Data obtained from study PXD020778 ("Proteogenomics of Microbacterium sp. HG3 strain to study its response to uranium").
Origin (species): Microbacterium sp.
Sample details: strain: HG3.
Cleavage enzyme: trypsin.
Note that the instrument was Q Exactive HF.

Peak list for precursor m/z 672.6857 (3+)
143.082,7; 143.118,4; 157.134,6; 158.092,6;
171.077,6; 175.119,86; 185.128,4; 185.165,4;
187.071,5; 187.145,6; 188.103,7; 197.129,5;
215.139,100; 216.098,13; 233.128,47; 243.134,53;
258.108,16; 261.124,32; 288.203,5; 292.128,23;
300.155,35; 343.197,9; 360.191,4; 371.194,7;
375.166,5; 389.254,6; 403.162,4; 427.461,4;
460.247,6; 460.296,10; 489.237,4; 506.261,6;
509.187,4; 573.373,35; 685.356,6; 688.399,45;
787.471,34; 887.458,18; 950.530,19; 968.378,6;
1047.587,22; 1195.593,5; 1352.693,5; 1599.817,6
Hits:
1) LEGAYLPDADRILEAVDR, probability 90%
Modifications: none
Calculated mass: 2015.0324 Da
Neutral mass: 2015.035 Da
Ions assigned:
y1-NH3+: 158.092
y1+: 175.119
int(EG): 187.071
a2+: 215.139
b2+: 243.134
int(EGA): 258.108
int(GAY): 292.128
b3+: 300.155
a4+: 343.197
b4+: 371.194
y4+: 460.247
int(YLPD): 489.237
y12++: 685.356
y16++: 887.458